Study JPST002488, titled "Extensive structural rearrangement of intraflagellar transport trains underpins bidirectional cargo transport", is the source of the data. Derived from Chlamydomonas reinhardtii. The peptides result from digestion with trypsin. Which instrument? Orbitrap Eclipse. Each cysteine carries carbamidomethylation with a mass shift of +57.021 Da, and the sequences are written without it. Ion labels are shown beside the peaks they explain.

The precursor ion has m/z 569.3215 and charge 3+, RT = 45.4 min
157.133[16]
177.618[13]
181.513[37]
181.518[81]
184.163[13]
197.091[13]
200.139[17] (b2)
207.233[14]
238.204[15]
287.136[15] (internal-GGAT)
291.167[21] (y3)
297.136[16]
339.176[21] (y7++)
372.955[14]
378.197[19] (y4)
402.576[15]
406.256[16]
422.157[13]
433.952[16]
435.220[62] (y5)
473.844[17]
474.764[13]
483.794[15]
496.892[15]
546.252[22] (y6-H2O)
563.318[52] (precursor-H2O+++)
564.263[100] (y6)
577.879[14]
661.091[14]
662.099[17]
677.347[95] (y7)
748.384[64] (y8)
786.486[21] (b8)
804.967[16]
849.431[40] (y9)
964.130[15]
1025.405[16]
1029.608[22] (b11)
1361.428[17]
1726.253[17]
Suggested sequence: AKLVLFGGATALEGSSGK
Match confidence: 99%
PTMs: none
Calculated mass: 1704.9410 Da
Precursor mass error: +1.0 ppm
Intensity explained: 55%
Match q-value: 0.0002
Protein match: Serine/threonine-protein phosphatase (CHLRE_01g050850v5, A0A2K3E839)
Residues: 44-61
Organism: Chlamydomonas reinhardtii
Stretches of unproven order: A1-K2, L3-G8, S16-K18